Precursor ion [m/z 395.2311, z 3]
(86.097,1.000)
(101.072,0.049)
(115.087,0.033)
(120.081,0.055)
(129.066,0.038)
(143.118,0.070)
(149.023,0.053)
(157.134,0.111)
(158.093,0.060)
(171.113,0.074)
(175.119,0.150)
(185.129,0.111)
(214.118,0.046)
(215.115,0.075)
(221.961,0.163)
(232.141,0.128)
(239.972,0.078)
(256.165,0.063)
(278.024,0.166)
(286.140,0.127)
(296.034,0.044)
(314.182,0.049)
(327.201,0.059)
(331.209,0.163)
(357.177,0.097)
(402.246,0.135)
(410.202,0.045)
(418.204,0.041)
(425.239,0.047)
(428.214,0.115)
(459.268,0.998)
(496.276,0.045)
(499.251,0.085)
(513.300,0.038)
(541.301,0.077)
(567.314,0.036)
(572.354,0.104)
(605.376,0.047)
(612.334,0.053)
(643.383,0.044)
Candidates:
1. LGDIAAAIGAVGR (0.99)
PTMs: none | Elemental formula: C51H90N16O16 | Mass error: -0.5 ppm | Share of listed intensity explained: 79% | Bonds covered: 9 of 12 | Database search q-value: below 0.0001 | Taxon: Frankia alni | Measured neutral mass: 1182.671 Da | Order taken from the database: L1-G2, I4-A6
Matched peaks: [(175.119, "y1+ +R"), (232.141, "y2+ +G"), (331.209, "y3+ +V"), (402.246, "y4+ +A"), (459.268, "y5+ +G"), (572.354, "y6+ +I"), (643.383, "y7+ +A"), (171.113, "b2+ +LG"), (286.140, "b3+ +D"), (541.301, "b6+ +IAA"), (612.334, "b7+ +A"), (158.093, "y1-NH3+"), (215.115, "y2-NH3+"), (314.182, "y3-NH3+"), (143.118, "a2+"), (513.300, "a6+"), (101.072, "int. GA-CO"), (129.066, "int. GA"), (157.134, "int. IA-CO"), (185.129, "int. IA"), (214.118, "int. AAA"), (256.165, "int. IAA"), (327.201, "int. IAAA"), (357.177, "int. GDIA"), (86.097, "L/I immonium")]

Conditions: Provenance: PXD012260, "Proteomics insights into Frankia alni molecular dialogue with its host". The sample derives from Frankia alni ACN14a. The sample: strain: ACN14a. Proteolysis was carried out with trypsin. The experiment used Q Exactive as its mass spectrometer.